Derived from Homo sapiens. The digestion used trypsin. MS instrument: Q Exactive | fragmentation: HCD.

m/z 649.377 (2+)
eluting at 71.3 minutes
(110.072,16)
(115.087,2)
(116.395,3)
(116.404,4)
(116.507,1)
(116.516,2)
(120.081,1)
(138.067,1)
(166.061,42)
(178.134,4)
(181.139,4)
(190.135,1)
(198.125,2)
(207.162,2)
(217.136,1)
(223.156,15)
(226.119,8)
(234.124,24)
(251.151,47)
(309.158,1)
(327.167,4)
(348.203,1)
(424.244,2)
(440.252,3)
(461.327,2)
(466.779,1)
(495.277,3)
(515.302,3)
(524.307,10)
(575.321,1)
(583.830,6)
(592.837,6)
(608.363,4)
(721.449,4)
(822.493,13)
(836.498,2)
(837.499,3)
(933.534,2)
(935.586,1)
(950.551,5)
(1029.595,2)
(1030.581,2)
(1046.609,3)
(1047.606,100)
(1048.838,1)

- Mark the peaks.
  110.072 imm. H
181.139 y1
198.125 int. PQ-CO
223.156 a2
226.119 int. PQ
251.151 b2
309.158 int. PQT-H2O
327.167 int. PQT
348.203 b3
424.244 y3
440.252 int. PQTI
466.779 y8-H2O^2
495.277 y4
515.302 y9-H2O^2
524.307 y9^2
583.830 y10-H2O^2
592.837 y10^2
608.363 y5
721.449 y6
822.493 y7
933.534 y8-NH3
950.551 y8
1029.595 y9-H2O
1030.581 y9-NH3
1047.606 y9

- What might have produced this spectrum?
  1. IHPQTIIAGWR[+6.0201] [near certain, 99%]

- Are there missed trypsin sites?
  It has none.

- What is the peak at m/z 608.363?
  Ion y5 is the peak at m/z 608.363: the last 5 residues (IAGWR), charge 1+.

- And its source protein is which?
  T-complex protein 1 subunit beta (CCT2, P78371), residues 121 to 131.

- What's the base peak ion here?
  Peak at m/z 1047.606, assigned y9: the last 9 residues (PQTIIAGWR), charge 1+.